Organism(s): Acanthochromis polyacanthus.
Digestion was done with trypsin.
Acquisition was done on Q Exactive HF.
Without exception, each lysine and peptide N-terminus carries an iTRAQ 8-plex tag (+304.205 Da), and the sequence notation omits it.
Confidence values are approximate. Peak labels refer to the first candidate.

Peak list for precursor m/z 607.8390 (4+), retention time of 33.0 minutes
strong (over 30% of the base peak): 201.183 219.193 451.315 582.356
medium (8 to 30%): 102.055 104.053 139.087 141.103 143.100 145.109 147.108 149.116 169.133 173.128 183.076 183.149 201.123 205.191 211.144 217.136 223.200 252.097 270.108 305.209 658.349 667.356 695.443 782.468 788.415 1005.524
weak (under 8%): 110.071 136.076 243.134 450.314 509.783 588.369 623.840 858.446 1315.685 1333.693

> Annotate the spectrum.
- imm(E), 102.055
- imm(M), 104.053
- internal SI-CO, 173.128
- internal SI, 201.123
- internal IE, 243.134
- whole tag, 305.209
- y1, 451.315
- b6^2, 509.783
- y2, 582.356
- b8^2, 623.840
- b9-H2O^2, 658.349
- b9^2, 667.356
- y3, 695.443
- y4, 782.468
- b11^2, 788.415
- b13-H2O^2, 858.446
- b9-H2O, 1315.685
- b9, 1333.693

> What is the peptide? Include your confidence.
TIRPMDVESIEASLMK [99%]

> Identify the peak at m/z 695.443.
You are looking at y3 at m/z 695.443, which corresponds to the last 3 residues (LMK), charge 1+.

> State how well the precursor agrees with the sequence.
From the calculated m/z, 607.8404, an error of -2.4 ppm follows.